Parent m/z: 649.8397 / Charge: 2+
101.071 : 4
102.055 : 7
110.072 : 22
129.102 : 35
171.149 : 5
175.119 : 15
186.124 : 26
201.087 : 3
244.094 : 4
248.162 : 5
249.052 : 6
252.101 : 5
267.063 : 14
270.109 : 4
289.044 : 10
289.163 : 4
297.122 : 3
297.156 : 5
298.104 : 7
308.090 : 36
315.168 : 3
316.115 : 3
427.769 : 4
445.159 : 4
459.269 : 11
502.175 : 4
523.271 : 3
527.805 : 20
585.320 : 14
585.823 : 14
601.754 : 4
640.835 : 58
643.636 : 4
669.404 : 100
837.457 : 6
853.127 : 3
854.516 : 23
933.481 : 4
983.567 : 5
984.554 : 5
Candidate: EN[+0.9840]AEGKPLGINR
Estimated confidence: confident, 98%
Competing matches: none
Modifications: deamidation on N2; Chemical formula: C54H91N17O20; Calculated monoisotopic mass: 1297.6626 Da; Bonds covered: 9 of 11; Precursor neutral mass: 1297.665 Da; Residues the ladder does not order: P7-L8, G9-I10
Marked peaks:
175.119 → y1 +R
289.163 → y2 +N
459.269 → y4 +GI
669.404 → y6 +PL
854.516 → y8 +GK
427.769 → y8(2+)
983.567 → y9 +E
527.805 → y10(2+) +A
585.320 → y11(2+) +N[+0.9840]
316.115 → b3 +EN[+0.9840]A
445.159 → b4 +E
502.175 → b5 +G
298.104 → b3-H2O
102.055 → a1
640.835 → p-H2O(2+)
186.124 → internal GK
201.087 → internal AE
297.156 → internal EGK-H2O
315.168 → internal EGK
585.823 → y11(2+) M+1

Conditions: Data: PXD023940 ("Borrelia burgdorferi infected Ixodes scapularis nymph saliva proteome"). Saliva collected into 2% pilocarpine-PBS; about 2 µg protein digested in-solution with trypsin in 2 M urea, reduced with TCEP, alkylated with iodoacetamide; nanoflow LC-MS/MS on a Q Exactive; spectral counting (NSAF). The sample: organism: Ixodes scapularis; material: saliva. Enzymatic digestion was performed using trypsin. What were the spectra measured on? Q Exactive.